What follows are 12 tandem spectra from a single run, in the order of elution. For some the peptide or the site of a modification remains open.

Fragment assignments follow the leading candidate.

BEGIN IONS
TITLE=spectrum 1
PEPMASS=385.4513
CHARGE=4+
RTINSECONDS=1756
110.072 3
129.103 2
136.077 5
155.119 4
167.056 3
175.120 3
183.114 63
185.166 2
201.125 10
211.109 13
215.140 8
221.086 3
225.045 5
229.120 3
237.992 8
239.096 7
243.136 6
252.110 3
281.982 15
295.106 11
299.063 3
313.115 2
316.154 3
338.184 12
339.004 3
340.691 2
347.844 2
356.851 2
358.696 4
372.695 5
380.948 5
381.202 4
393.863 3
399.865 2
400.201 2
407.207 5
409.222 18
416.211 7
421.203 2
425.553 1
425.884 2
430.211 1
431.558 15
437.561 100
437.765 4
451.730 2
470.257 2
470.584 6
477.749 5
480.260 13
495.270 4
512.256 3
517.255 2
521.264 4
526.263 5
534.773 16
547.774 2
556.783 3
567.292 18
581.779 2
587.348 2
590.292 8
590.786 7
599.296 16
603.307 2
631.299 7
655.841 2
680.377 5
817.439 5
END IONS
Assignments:
  437.561 y11(3+)
  567.292 y5
  409.222 y3
  599.296 y10(2+)
  534.773 y9(2+)
  211.109 b2-H2O
  480.260 y4
  338.184 y2
  201.125 a2
  215.140 LE-CO internal
  590.292 y10-H2O(2+)
  590.786 y10-NH3(2+)
  243.136 LE internal
  470.584 y12(3+)
  136.077 imm Y
  380.948 p-H2O(4+)
  477.749 y8(2+)
  526.263 y9-NH3(2+)
  680.377 y6
  817.439 y7
  521.264 b9-H2O(2+)
  381.202 p-H2O(4+) iso1
  175.120 y1
  252.110 NH internal
  229.120 b2
  110.072 imm H
  556.783 b10-H2O(2+)
  356.851 y9(3+)
  655.841 y11(2+)
  421.203 b7-H2O(2+)
  400.201 y10(3+) iso1
  340.691 y6(2+)
  399.865 y10(3+)
  430.211 b7(2+)
Candidate: [+42.0106]-SVLENHHLSAAYR, confident, 99%

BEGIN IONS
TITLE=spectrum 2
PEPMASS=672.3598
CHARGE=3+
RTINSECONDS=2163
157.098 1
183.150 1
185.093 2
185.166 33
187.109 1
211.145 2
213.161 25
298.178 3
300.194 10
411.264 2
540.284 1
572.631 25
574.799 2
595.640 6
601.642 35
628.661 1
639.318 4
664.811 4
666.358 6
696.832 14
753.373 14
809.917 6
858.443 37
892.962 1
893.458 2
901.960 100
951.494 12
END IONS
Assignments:
  901.960 y17(2+)
  858.443 y16(2+)
  601.642 y17(3+)
  185.166 a2
  572.631 y16(3+)
  213.161 b2
  753.373 y14(2+)
  696.832 y13(2+)
  951.494 y18(2+)
  300.194 b3
  809.917 y15(2+)
  666.358 p-H2O(3+)
  639.318 y12(2+)
  298.178 SPL internal
  574.799 y11(2+)
  893.458 y17-H2O(2+) iso1
  185.093 SP internal
  411.264 SPLI internal
  211.145 PL internal
  183.150 PL-CO internal
  892.962 y17-H2O(2+)
  187.109 VS internal
  157.098 SP-CO internal
Candidate: IVSPLIDETSQTGGTGQRR, probable, 90%

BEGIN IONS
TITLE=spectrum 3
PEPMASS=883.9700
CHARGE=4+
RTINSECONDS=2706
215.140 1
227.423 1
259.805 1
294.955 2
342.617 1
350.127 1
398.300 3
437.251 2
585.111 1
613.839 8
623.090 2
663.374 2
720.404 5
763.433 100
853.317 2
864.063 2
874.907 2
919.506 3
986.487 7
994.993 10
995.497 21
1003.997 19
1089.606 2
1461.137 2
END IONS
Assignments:
  763.433 y14(2+)
  995.497 b16-H2O(2+)
  613.839 y11(2+)
  720.404 y6
  919.506 y8
  1089.606 y10
  663.374 y5
  437.251 SIVH internal
Candidate: QMGM[+15.9949]MLRRSDEKPRFKSIVHAVQAGIFVER, unlikely, 20%; QM[+15.9949]GMMLRRSDEKPRFKSIVHAVQAGIFVER, unlikely, 20%; QMGMM[+15.9949]LRRSDEKPRFKSIVHAVQAGIFVER, unlikely, 20%
Positional isomers that this scan does not fully resolve.

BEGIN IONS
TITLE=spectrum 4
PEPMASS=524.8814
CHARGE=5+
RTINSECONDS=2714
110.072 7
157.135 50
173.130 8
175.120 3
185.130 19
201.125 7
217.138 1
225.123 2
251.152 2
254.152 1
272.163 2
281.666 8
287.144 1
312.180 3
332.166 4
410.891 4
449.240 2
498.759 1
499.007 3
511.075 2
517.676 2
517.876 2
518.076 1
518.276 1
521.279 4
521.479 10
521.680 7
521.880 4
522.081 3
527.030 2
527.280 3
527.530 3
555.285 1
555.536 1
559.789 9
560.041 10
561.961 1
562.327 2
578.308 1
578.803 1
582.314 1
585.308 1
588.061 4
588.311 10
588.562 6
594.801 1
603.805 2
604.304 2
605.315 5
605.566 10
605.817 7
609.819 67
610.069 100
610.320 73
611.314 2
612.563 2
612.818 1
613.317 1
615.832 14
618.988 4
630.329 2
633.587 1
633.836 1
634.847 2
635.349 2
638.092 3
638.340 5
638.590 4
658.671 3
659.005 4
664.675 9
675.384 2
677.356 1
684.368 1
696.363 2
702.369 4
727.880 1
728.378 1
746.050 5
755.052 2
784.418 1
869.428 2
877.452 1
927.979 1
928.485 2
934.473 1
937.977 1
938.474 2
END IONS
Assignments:
  157.135 a2
  185.130 b2
  615.832 y10(2+)
  521.479 p-NH3(5+)
  664.675 y17(3+)
  281.666 y4(2+)
  521.680 p-NH3(5+) iso1
  110.072 imm H
  746.050 y19(3+)
  332.166 SLM internal
  521.279 p-H2O(5+)
  521.880 p-NH3(5+) iso2
  618.988 y16(3+)
  702.369 y18(3+)
  410.891 y10(3+)
  175.120 y1
  312.180 y2
  522.081 p-NH3(5+) iso3
  527.280 b10(2+)
  562.327 y4
  449.240 y3
  272.163 b3
  928.485 y16(2+) iso1
  225.123 y3(2+)
  585.308 y15(3+)
  927.979 y16(2+)
  684.368 y11(2+)
  677.356 y5
  518.276 b10-H2O(2+)
  877.452 y15(2+)
  934.473 y7
  728.378 y12(2+) iso1
  727.880 y12(2+)
  254.152 b3-H2O
  784.418 y13(2+)
Candidate: ALSLMLHTADISHPAKAWDLHHR, confident, 99%

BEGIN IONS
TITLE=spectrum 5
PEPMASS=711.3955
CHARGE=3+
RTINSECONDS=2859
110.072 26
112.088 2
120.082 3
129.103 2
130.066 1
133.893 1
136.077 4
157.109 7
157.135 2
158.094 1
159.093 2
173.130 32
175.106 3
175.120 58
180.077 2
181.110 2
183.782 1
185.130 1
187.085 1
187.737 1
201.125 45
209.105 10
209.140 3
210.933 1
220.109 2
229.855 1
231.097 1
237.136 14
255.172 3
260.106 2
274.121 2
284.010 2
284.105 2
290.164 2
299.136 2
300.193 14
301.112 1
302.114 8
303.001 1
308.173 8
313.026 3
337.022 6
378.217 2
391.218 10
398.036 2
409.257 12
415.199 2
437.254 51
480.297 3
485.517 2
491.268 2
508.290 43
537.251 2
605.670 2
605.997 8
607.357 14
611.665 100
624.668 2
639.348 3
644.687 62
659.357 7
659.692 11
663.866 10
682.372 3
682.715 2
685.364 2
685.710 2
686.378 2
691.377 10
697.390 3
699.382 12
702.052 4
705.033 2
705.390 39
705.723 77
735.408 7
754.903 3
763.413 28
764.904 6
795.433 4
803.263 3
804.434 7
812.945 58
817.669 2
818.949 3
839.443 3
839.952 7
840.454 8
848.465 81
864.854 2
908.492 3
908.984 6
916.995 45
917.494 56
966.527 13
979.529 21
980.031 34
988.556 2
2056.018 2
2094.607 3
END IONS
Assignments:
  611.665 y15(3+)
  848.465 y14(2+)
  705.723 p-NH3(3+)
  644.687 y16(3+)
  175.120 y1
  812.945 y13(2+)
  917.494 y15(2+) iso1
  437.254 b4
  201.125 b2
  916.995 y15(2+)
  508.290 b5
  705.390 p-H2O(3+)
  980.031 b17(2+) iso1
  173.130 a2
  763.413 y12(2+)
  110.072 imm H
  979.529 b17(2+)
  607.357 b6
  237.136 VH internal
  300.193 b3
  966.527 y16(2+)
  699.382 y11(2+)
  409.257 a4
  391.218 y5(2+)
  663.866 y10(2+)
  209.105 HA internal
  840.454 y14-NH3(2+) iso1
  308.173 VHA internal
  839.952 y14-NH3(2+)
  157.109 y1-H2O
  804.434 y13-NH3(2+)
  136.077 imm Y
  209.140 VH-CO internal
  480.297 a5
  120.082 imm F
  754.903 y12-NH3(2+)
  181.110 HA-CO internal
  112.088 imm R-NH3
  158.094 y1-NH3
Candidate: SIVHAVQAGIFVERMYRR, likely, 65%; SIVHAVQAGIFVERM[+15.9949]FRR, unlikely, 25%
Another sequence also explains some of the peaks.

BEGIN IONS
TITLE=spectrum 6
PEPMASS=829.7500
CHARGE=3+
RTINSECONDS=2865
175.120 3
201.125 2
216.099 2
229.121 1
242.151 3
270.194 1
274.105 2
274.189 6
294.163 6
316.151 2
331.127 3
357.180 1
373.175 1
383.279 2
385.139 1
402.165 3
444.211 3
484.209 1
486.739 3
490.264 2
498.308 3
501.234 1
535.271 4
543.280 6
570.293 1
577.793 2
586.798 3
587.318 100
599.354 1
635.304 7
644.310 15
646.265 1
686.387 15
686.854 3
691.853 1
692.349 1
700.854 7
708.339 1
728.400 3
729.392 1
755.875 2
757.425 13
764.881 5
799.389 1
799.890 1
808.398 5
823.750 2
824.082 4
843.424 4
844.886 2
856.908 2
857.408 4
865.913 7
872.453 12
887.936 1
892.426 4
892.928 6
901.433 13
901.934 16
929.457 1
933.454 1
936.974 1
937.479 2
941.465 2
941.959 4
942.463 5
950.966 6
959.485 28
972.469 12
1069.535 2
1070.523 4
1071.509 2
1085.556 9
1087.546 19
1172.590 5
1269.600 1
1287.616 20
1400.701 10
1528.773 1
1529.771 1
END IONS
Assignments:
  587.318 y5
  959.485 y9
  1287.616 b11
  1087.546 y10
  901.934 b16(2+) iso1
  686.387 y6
  644.310 b11(2+)
  901.433 b16(2+)
  757.425 y7
  972.469 b8
  872.453 y8
  1400.701 b12
  1085.556 b9
  865.913 b15(2+)
  700.854 b12(2+)
  635.304 b11-H2O(2+)
  294.163 y5(2+)
  543.280 b9(2+)
  950.966 b17(2+)
  892.928 b16-H2O(2+) iso1
  274.189 y2
  764.881 b13(2+)
  1172.590 b10
  808.398 b14(2+)
  942.463 y9-NH3
  892.426 b16-H2O(2+)
  843.424 b7
  535.271 y10-H2O(2+)
  1070.523 y10-NH3
  941.959 b17-H2O(2+)
  857.408 b15-NH3(2+)
  824.082 p-NH3(3+)
  486.739 b8(2+)
  331.127 QSD internal
  728.400 b6
  242.151 IQ internal
  586.798 b10(2+)
  444.211 SDIQ internal
  402.165 QSDA internal
  175.120 y1
  498.308 b4
  316.151 LSD internal
  856.908 b15-H2O(2+)
  490.264 y4
  1069.535 y10-H2O
  823.750 p-H2O(3+)
  201.125 LS internal
  383.279 b3
  577.793 b10-H2O(2+)
  755.875 b13-H2O(2+)
  274.105 SDA internal
  216.099 QS internal
  692.349 b12-H2O(2+) iso1
  799.890 b14-NH3(2+)
  229.121 LD internal
  357.180 DIQ internal
  799.389 b14-H2O(2+)
  373.175 SDAV internal
  570.293 y5-NH3
  691.853 b12-H2O(2+)
  599.354 b5
  1269.600 b11-H2O
  270.194 b2
Candidate: RLLDTEDELSDIQSDAVPSEVR, confident, 99%

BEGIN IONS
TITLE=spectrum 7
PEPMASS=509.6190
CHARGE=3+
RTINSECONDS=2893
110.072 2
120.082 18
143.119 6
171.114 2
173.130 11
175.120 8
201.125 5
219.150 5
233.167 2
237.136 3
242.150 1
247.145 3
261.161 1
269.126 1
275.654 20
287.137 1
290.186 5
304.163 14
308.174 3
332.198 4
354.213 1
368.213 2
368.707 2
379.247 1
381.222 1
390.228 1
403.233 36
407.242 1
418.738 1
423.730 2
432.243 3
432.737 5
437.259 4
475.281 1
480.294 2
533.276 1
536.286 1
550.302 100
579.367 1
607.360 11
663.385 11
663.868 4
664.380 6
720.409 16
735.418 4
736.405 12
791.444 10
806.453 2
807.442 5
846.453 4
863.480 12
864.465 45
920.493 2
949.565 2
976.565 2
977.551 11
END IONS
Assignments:
  550.302 y4
  864.465 b9
  403.233 y3
  275.654 y4(2+)
  120.082 imm F
  720.409 y6
  304.163 y2
  736.405 b7
  607.360 b6
  173.130 a2
  663.385 y5
  977.551 b10
  791.444 y7
  175.120 y1
  143.119 AV-CO internal
  807.442 b8
  432.737 b9(2+)
  219.150 FV-CO internal
  201.125 b2
  663.868 y12(2+)
  332.198 y5(2+)
  437.259 b4
  846.453 b9-H2O
  237.136 VH internal
  247.145 FV internal
  308.174 VHA internal
  171.114 AV internal
  110.072 imm H
  368.707 b7(2+)
  233.167 IF-CO internal
  920.493 y8
  423.730 b9-H2O(2+)
  407.242 VHAV internal
  287.137 y2-NH3
  261.161 IF internal
  579.367 a6
  533.276 y4-NH3
  242.150 AGI internal
Candidate: SIVHAVQ[+0.9840]AGIFVER, confident, 99%

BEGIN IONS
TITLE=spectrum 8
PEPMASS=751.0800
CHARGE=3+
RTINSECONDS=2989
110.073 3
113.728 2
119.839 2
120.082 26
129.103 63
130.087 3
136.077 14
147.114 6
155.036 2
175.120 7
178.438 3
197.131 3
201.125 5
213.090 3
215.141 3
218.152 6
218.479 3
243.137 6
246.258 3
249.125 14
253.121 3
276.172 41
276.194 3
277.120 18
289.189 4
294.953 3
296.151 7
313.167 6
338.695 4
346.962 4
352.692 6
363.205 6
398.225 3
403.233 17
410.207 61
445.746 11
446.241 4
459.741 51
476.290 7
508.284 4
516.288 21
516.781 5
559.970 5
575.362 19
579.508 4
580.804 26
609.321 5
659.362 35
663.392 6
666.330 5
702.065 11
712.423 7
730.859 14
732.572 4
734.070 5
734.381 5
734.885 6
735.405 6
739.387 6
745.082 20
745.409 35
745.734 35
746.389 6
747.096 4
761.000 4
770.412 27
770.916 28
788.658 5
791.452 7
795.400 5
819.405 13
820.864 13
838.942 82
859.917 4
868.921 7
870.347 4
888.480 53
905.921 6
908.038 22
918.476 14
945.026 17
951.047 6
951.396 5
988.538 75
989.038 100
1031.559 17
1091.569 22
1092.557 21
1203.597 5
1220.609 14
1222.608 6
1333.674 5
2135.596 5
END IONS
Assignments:
  989.038 y17(2+) iso1
  838.942 y14(2+)
  988.538 y17(2+)
  888.480 y15(2+)
  276.172 b2
  659.362 y17(3+)
  745.409 p-NH3(3+)
  770.916 y13(2+) iso1
  770.412 y13(2+)
  120.082 imm F
  745.082 p-H2O(3+)
  575.362 b5
  945.026 y16(2+)
  136.077 imm Y
  476.290 b4
  175.120 y1
  712.423 b6
  363.205 b3
  734.885 y12(2+)
  313.167 y4(2+)
  110.073 imm H
Candidate: FKSIVHAVQAGIFVERMYR, probable, 90%

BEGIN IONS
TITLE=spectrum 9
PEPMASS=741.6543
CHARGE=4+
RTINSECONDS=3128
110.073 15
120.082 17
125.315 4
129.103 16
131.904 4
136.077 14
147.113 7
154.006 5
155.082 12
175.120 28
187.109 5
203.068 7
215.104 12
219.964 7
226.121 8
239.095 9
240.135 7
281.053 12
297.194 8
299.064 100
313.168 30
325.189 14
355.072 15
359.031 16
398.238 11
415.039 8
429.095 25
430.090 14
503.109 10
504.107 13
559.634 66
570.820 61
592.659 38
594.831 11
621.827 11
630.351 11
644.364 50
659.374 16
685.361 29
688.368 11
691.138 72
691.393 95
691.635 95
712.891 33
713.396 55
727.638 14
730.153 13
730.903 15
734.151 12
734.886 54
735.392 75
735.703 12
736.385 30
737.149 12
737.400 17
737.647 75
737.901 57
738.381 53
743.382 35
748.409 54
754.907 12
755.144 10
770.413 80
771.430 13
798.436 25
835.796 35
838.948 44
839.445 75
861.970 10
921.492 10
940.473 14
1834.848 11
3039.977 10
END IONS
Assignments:
  691.393 y23(4+) iso1
  770.413 y13(2+)
  839.445 y14(2+) iso1
  735.392 y12(2+) iso1
  691.138 y23(4+)
  559.634 y14(3+)
  713.396 b12(2+) iso1
  748.409 b13(2+)
  734.886 y12(2+)
  644.364 b11(2+)
  838.948 y14(2+)
  592.659 y15(3+)
  712.891 b12(2+)
  313.168 y4(2+)
  685.361 y11(2+)
  175.120 y1
  737.400 b20(3+)
  120.082 imm F
  110.073 imm H
  136.077 imm Y
  737.149 p-H2O(4+)
  630.351 y16(3+)
  594.831 b10(2+)
  861.970 b15(2+)
  203.068 b2
Candidate: SDEKPRFKSIVHAVQAGIFVERMYR, probable, 90%

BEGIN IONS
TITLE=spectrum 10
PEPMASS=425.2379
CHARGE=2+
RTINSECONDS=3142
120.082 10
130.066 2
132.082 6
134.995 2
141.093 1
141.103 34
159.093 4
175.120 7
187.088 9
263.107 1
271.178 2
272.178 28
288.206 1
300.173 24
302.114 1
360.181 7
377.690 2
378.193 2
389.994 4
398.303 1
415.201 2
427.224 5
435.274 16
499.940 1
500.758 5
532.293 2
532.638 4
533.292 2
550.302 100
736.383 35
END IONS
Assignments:
  550.302 y4
  736.383 y5
  272.178 a2
  300.173 b2
  435.274 y3
  120.082 imm F
  360.181 y5-NH3(2+)
  175.120 y1
  159.093 imm W
  415.201 b3
  271.178 y2-NH3
  532.293 y4-H2O
  302.114 WD internal
  288.206 y2
  263.107 DF internal
Candidate: LWDFLR, likely, 70%; IWDFLR, unlikely, 30%
Mass alone cannot separate the I and L versions.

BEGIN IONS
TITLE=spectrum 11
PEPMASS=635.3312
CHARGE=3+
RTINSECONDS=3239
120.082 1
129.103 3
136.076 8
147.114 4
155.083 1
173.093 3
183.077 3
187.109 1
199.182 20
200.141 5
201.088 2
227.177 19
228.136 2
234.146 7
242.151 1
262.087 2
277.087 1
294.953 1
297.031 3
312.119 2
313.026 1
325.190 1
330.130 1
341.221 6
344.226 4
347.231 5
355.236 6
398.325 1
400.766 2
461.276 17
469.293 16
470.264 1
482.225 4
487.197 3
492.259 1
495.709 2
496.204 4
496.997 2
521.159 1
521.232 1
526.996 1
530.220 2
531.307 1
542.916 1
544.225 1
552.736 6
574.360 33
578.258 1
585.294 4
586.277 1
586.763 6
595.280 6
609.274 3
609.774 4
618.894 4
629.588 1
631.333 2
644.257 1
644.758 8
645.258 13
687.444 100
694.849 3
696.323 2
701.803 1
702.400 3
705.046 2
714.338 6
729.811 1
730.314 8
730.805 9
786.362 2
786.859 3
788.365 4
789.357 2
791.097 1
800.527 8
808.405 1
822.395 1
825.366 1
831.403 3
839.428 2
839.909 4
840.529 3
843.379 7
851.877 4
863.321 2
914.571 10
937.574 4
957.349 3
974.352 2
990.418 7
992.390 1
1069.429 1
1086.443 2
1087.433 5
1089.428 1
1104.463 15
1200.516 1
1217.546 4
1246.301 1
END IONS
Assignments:
  687.444 y6
  574.360 y5
  199.182 a2
  227.177 b2
  461.276 y4
  1104.463 b9
  914.571 y8
  800.527 y7
  843.379 b7
  990.418 b8
  234.146 y2
  341.221 NIL internal
  355.236 b3
  714.338 b6
  1087.433 b9-NH3
  347.231 y3
  200.141 NI-CO internal
  1217.546 b10
  147.114 y1
  585.294 b5
  344.226 y6(2+)
  129.103 y1-H2O
  262.087 M[+15.9949]N internal
  228.136 NI internal
  696.323 b6-H2O
  400.766 y7(2+)
  1086.443 b9-H2O
  277.087 EM[+15.9949] internal
  825.366 b7-H2O
  470.264 b4
  521.159 DEEM[+15.9949] internal
  531.307 y9(2+)
  242.151 LQ internal
  1200.516 b10-NH3
Candidate: LLQDDEEM[+15.9949]NILINLSK, confident, 99%

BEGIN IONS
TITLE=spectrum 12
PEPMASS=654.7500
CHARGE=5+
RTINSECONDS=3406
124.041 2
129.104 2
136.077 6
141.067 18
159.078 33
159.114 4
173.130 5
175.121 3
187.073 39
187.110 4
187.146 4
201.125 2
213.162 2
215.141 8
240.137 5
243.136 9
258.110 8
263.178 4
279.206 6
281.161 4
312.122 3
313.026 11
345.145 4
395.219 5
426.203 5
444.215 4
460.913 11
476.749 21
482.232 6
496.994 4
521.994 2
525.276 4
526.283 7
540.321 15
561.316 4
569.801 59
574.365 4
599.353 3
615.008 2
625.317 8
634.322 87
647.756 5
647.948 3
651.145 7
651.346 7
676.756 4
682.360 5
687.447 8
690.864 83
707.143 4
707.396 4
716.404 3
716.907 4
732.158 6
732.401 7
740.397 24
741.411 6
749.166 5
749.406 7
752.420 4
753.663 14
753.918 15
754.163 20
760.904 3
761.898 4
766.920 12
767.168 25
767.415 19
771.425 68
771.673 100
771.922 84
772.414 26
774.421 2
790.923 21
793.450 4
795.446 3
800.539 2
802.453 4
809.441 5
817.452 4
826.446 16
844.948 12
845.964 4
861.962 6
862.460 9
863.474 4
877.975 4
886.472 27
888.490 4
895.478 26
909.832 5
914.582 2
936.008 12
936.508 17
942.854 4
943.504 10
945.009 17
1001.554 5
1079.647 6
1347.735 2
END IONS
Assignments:
  634.322 y10(2+)
  690.864 y11(2+)
  771.425 y6-H2O
  569.801 y9(2+)
  187.073 b2
  159.078 a2
  886.472 b17-H2O(2+)
  895.478 b17(2+)
  740.397 y12(2+)
  476.749 y7(2+)
  790.923 y13(2+)
  945.009 b18(2+)
  936.508 b18-NH3(2+)
  826.446 y14(2+)
  936.008 b18-H2O(2+)
  844.948 b16(2+)
  460.913 y11(3+)
  943.504 y16(2+)
  862.460 y15(2+) iso1
  243.136 LE internal
  215.141 LE-CO internal
  258.110 b3
  625.317 y10-H2O(2+)
  526.283 y8(2+)
  651.145 p-NH3(5+)
  651.346 p-NH3(5+) iso1
  861.962 y15(2+)
  136.077 imm Y
  809.441 b15(2+)
  395.219 y6(2+)
  426.203 b5-H2O
  173.130 TV-CO internal
  1001.554 b19(2+)
  561.316 y4
  444.215 b5
  187.110 SV internal
  159.114 SV-CO internal
  345.145 b4
  525.276 b6-H2O
  281.161 y4(2+)
  175.121 y1
  213.162 VL internal
  201.125 TV internal
Candidate: GEASVVDLKKNLEYAATVLESVYIDETRR via the M+1 peak, probable, 90%

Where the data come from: The sample material stems from Homo sapiens. The protease used was trypsin. Fragmented by HCD.